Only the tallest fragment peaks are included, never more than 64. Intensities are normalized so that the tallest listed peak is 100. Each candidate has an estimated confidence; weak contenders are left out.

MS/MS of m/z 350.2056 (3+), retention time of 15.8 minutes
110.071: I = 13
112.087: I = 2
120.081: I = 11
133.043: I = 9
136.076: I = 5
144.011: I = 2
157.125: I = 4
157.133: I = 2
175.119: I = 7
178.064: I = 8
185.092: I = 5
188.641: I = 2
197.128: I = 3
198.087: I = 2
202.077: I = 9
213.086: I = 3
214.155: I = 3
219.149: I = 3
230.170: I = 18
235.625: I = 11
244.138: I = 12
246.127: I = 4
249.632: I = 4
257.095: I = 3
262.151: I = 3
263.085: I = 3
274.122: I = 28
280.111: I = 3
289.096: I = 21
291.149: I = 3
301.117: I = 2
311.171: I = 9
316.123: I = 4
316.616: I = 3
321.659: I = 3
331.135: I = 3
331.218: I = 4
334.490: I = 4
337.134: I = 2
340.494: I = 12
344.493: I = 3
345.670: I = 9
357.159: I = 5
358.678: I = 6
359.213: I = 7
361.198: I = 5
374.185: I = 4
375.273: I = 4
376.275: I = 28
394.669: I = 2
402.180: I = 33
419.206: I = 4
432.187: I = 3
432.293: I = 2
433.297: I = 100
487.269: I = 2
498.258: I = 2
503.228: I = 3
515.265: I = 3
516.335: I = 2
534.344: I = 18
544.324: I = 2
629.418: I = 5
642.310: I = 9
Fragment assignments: 376.28: y1 | 188.64: y1++ | 433.30: y2 | 534.34: y3 | 274.12: b2 | 402.18: b3 | 515.27: b4 | 516.34: y3-H2O | 629.42: y4-H2O | 246.13: a2 | 374.19: a3 | 487.27: a4 | 289.10: int(C(cam)Q) | 503.23: int(C(cam)QIT) | 133.04: imm(C(cam)) | 230.17: tag ion
Possible sequences:
1. IC(cam)QITGK(tmt), good, 95%
Mods: carbamidomethylation on C2 and a TMT 6/10/11-plex tag on K7; Molecular formula: C42[13C]4H82N11[15N]O13S; Error: +0.0 ppm; Intensity explained: 55%; Bond coverage: 5 of 6; Observed mass: 1047.595 Da; Residues whose order the peaks leave open: I1-C2

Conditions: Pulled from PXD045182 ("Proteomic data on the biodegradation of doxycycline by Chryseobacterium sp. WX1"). Sample species: Chryseobacterium sp. P567. Digestion enzyme: trypsin. Acquisition details: instrument Orbitrap Exploris 480, fragmentation HCD.